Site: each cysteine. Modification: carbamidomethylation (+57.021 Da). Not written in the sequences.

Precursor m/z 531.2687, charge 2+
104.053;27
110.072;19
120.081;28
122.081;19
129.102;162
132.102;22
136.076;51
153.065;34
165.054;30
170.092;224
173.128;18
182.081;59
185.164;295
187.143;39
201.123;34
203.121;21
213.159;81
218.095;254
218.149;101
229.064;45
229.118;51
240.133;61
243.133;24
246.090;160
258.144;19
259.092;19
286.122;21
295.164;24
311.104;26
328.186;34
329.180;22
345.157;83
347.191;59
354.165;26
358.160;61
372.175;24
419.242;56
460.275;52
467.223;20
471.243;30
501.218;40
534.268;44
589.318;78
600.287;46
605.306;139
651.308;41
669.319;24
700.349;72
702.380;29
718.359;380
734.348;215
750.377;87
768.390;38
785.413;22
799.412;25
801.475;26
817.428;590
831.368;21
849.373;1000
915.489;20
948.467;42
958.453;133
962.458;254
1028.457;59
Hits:
1. VLDEADRML (high)
Modified residues: none
Chemical formula: C44H76N12O16S
Theoretical neutral mass: 1060.5223 Da
Explained intensity: 38%
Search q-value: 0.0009
Fragment matches:
mz,ion
104.053,immonium M
132.102,y1
185.164,a2
213.159,b2
328.186,b3
358.160,int(LDE)
419.242,y3
534.268,y4
605.306,y5
734.348,y6
831.368,y7-H2O
849.373,y7
962.458,y8

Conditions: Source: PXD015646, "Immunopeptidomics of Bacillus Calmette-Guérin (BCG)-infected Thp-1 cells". Recorded for this sample: organism: Homo sapiens infected with Mycobacterium bovis BCG; strain: THP-1; material: macrophage-like cells (PMA-differentiated); treatment: infection with BCG-GFP; extract: HLA class I-bound peptides (W6/32 immunoprecipitation); fraction: pooled odd HPLC fractions. No protease was used to prepare these peptides. The mass spectrometer used for acquisition was Orbitrap Fusion Lumos.